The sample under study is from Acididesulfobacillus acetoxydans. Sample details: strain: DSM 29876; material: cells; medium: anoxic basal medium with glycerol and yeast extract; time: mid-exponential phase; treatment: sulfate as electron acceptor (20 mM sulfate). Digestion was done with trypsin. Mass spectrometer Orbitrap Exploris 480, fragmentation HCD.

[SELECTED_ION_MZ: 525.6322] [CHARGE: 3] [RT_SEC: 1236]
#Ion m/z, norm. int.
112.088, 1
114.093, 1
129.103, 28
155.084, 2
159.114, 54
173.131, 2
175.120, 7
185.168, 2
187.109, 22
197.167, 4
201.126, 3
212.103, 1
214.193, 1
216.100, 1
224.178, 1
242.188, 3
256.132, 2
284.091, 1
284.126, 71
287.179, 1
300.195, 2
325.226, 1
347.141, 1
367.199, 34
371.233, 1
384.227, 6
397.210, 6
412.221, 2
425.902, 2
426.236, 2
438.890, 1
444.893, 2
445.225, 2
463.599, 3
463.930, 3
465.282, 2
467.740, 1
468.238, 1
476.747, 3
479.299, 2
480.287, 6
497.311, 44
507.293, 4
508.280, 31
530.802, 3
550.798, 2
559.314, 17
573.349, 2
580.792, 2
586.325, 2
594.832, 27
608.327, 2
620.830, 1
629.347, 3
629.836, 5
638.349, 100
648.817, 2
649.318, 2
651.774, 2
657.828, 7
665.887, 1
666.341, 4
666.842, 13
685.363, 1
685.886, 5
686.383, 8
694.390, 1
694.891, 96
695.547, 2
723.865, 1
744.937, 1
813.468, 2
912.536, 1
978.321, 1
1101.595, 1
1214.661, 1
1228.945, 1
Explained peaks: 638.349 [y11²⁺]; 694.891 [y12²⁺]; 159.114 [a2]; 594.832 [y10²⁺]; 187.109 [b2]; 559.314 [y9²⁺]; 686.383 [y12-NH3²⁺]; 175.120 [y1]; 685.886 [y12-H2O²⁺]; 629.836 [y11-NH3²⁺]; 629.347 [y11-H2O²⁺]; 463.930 [y12³⁺ isotope]; 201.126 [int IS]; 530.802 [y8²⁺]; 463.599 [y12³⁺]; 173.131 [int IS-CO]; 300.195 [b3]; 573.349 [y4]; 426.236 [y11³⁺ isotope]; 425.902 [y11³⁺]; 550.798 [y9-NH3²⁺]; 813.468 [y6-NH3]; 586.325 [y10-NH3²⁺]; 465.282 [y7²⁺]; 287.179 [y4²⁺]; 347.141 [int SAGM]; 912.536 [y7-NH3]; 371.233 [int KEL]; 685.363 [y5-NH3]; 216.100 [int SAG]; 112.088 [R-NH3 immonium]
Proposed peptide: SVISAGMVKELRER
ID confidence: 0.99
Modifications: none | Theoretical neutral mass: 1573.8610 Da | Error: +8.7 ppm | Matched intensity: 55% | Backbone bonds with an ion: 8 of 13 | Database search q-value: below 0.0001 | Protein: Elongation factor Ts (tsf, A0A8S0WQD7) | Residues whose order the peaks leave open: S1-V2, V8-E10, L11-E13